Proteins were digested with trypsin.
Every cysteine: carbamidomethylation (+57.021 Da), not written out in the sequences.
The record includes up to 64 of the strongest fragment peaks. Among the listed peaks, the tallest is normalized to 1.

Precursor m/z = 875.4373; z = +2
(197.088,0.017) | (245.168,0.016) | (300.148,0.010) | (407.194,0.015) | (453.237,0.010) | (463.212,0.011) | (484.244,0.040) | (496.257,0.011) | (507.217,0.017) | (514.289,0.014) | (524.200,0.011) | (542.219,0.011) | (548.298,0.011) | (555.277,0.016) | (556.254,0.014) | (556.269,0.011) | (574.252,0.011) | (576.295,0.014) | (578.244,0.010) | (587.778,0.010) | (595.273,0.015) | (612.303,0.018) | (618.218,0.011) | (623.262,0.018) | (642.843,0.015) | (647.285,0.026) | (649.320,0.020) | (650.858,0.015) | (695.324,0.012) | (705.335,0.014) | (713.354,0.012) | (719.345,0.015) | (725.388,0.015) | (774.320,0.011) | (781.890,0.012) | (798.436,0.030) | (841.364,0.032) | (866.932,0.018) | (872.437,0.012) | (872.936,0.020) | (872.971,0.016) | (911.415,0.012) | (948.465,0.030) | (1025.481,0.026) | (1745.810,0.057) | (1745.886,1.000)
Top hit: VNVNGGAIALGHPVGASGC
Confidence: 0.75
Ions assigned: 197.088 is b2-NH3 | 484.244 is b5 | 595.273 is b7-NH3 | 612.303 is b7 | 647.285 is y7 | 719.345 is y16^2 | 725.388 is b8 | 841.364 is y9 | 866.932 is precursor-NH3^2 | 1025.481 is y11